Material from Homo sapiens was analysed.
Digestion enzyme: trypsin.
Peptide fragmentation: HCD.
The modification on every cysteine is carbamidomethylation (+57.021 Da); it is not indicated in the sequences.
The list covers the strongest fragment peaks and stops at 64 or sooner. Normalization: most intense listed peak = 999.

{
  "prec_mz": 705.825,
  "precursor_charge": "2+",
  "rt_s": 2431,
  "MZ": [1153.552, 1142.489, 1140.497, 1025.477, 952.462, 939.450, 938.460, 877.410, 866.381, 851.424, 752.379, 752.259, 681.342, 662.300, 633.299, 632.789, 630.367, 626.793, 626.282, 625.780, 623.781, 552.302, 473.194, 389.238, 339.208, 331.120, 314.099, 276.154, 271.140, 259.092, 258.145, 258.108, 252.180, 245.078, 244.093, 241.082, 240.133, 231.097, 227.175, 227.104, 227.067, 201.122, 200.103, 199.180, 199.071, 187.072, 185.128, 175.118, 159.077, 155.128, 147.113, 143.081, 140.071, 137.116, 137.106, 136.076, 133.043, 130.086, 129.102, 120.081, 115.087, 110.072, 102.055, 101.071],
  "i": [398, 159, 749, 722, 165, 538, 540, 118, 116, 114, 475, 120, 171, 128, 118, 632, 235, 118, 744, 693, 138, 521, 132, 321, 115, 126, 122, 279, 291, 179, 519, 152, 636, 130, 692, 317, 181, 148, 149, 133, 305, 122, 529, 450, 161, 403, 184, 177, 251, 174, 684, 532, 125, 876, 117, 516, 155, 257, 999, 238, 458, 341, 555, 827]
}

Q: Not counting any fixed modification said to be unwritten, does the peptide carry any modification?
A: Yes; deamidation on N4.

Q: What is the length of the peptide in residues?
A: Peptide length = 13 residues.

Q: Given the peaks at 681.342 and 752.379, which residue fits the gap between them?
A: The difference is 71.037, which corresponds to alanine (A), residue mass 71.037.

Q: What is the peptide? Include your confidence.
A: AAQN(+0.98)SGEAEYIEK 99%

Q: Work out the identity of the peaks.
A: 101.071 = imm Q; 102.055 = imm E; 115.087 = a2; 129.102 = y1-H2O; 130.086 = y1-NH3; 136.076 = imm Y; 143.081 = b2; 147.113 = y1; 258.108 = int. GEA; 258.145 = y2-H2O; 271.140 = b3; 276.154 = y2; 389.238 = y3; 473.194 = b5; 552.302 = y4; 625.780 = y11-H2O++; 626.282 = y11-H2O++ isotope; 681.342 = y5; 752.379 = y6; 1025.477 = y9; 1140.497 = y10

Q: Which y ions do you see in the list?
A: y1, y2, y3, y4, y5, y6, y9 and y10.

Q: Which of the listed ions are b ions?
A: b2, b3 and b5.